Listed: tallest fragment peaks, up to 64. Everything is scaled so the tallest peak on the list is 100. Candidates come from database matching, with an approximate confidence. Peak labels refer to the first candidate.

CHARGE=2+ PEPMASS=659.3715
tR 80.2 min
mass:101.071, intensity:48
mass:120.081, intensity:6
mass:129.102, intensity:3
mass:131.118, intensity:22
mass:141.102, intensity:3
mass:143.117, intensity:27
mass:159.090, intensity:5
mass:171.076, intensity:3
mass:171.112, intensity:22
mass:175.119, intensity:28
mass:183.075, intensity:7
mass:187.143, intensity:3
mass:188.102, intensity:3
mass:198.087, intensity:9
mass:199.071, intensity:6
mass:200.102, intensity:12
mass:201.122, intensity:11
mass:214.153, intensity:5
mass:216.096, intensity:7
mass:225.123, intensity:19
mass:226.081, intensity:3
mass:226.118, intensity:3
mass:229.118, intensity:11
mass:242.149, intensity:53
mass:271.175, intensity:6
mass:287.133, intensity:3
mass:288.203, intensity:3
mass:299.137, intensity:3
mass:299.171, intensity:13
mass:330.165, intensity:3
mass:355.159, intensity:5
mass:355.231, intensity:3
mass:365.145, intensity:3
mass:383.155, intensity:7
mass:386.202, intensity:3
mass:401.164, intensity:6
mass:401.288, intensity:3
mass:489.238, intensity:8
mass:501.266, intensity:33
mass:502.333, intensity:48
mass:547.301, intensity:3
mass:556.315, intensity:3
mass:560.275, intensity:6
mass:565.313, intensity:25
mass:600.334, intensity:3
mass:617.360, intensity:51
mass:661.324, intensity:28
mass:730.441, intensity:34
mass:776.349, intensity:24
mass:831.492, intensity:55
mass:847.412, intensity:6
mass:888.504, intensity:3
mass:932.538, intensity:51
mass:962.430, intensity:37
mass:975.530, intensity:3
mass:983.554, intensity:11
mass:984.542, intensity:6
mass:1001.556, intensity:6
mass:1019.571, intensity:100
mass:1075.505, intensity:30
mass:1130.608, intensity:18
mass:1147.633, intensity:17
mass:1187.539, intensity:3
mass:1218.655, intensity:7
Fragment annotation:
ion	m/z
y1	175.119
y2	288.203
y3	401.288
y4	502.333
y5	617.360
y6	730.441
y7	831.492
y8	932.538
y9	1019.571
y10	1147.633
y11	1218.655
b2	171.112
b3	299.171
b4	386.202
y5-NH3	600.334
y9-H2O	1001.556
y10-NH3	1130.608
y10-H2O²⁺	565.313
a2	143.117
a3	271.175
int(QS-CO)	188.102
int(QS-H2O)	198.087
int(AQ)	200.102
int(ID-CO)	201.122
int(QS)	216.096
int(ID)	229.118
int(AQS)	287.133
int(TID)	330.165
imm. Q	101.071
Sequence: VAQSTTIDTLLR
Assignment confidence: high, 99%
Molecular formula: C56H100N16O20
Theoretical neutral mass: 1316.7300 Da
Matched intensity: 63%
Source protein: Calcium uniporter protein (MEDL_48764, A0A8S3TRA9)
Location: 8-19
Protein's organism: Mytilus edulis
Stretches of unproven order: none

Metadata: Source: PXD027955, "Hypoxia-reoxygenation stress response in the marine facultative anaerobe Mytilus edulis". The sample is from Mytilus edulis. Conditions of this sample: material: digestive gland mitochondria; extract: phosphoprotein enrichment; treatment: normoxic control. enzyme=trypsin. Spectrometer: Q Exactive.